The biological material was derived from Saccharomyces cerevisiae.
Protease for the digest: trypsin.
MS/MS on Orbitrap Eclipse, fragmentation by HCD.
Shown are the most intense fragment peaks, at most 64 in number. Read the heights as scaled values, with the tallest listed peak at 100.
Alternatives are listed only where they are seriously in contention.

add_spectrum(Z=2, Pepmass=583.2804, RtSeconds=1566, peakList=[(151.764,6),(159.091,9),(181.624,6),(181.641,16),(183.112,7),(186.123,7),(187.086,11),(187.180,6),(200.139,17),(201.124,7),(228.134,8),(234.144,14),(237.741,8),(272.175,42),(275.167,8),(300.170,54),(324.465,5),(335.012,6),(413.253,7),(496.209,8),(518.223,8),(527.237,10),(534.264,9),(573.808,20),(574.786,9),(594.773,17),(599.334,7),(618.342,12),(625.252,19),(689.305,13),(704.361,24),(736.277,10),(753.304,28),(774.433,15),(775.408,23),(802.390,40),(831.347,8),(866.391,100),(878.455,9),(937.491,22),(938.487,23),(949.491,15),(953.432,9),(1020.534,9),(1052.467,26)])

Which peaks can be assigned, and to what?
159.091 (imm(W)); 234.144 (y2); 272.175 (a2); 300.170 (b2); 413.253 (b3); 496.209 (y4); 518.223 (y8-NH3²⁺); 625.252 (y5); 689.305 (y6-CH4SO); 736.277 (y6-NH3); 753.304 (y6); 802.390 (y7-CH4SO); 866.391 (y7); 1052.467 (y8)

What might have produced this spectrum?
IWLQEM[Oxidation]DSK
Conf.: 99%

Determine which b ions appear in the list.
b2 and b3.

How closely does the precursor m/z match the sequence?
Compared with the calculated m/z (583.2815), the error amounts to -1.9 ppm.